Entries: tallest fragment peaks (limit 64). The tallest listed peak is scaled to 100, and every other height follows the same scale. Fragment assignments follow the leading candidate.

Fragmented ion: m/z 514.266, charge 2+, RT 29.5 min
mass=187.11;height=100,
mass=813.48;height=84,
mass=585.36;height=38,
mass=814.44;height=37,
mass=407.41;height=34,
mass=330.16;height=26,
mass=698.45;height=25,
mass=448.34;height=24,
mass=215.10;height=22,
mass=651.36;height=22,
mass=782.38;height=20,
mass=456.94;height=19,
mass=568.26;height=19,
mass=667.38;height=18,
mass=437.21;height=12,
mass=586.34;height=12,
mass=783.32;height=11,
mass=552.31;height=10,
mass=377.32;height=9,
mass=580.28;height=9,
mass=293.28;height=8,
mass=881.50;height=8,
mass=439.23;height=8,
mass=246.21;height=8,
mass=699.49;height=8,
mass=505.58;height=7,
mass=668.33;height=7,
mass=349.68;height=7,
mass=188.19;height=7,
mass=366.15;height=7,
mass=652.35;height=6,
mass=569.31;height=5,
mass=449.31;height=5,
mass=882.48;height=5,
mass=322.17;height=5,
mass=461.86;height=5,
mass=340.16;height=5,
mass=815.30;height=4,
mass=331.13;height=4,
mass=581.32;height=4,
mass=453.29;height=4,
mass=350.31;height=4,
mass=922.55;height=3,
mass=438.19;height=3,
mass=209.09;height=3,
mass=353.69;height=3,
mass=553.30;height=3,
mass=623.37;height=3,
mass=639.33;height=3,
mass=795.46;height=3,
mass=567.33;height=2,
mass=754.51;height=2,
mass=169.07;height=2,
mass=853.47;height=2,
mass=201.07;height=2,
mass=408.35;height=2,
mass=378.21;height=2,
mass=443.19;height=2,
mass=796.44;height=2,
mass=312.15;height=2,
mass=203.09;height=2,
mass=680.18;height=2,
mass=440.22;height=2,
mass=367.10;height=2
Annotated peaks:
246.21,y2 +VK
377.32,y3 +M
448.34,y4 +A
585.36,y5 +H
293.28,y5²⁺
698.45,y6 +L
813.48,y7 +D
407.41,y7²⁺
456.94,y8²⁺ +V
215.10,b2 +DV
330.16,b3 +D
443.19,b4 +L
580.28,b5 +H
651.36,b6 +A
782.38,b7 +M
881.50,b8 +V
567.33,y5-H2O
568.26,y5-NH3
795.46,y7-H2O
312.15,b3-H2O
187.11,a2
552.31,a5
623.37,a6
853.47,a8
378.21,y3+i
449.31,y4+i
569.31,y5-NH3+i
581.32,b5+i
586.34,y5+i
652.35,b6+i
699.49,y6+i
783.32,b7+i
814.44,y7+i
882.48,b8+i
Matches:
1. DVDLHAMVK (prob. 0.99)
Elemental formula: C44H74N12O14S
Bond coverage: 8 of 8
Observed mass: 1026.517 Da
Residues whose order the peaks leave open: none

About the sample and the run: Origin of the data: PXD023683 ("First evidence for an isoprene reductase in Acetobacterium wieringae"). Sample details: organism: enrichment culture (Acetobacterium wieringae and Comamonas sp.); material: cells; medium: H2/bicarbonate minimal medium; treatment: no isoprene; time: 10 days. Proteolysis was carried out with trypsin. Fragment spectra were generated by HCD and measured on Orbitrap Fusion Lumos. Fragment m/z values are accurate only to about 0.5.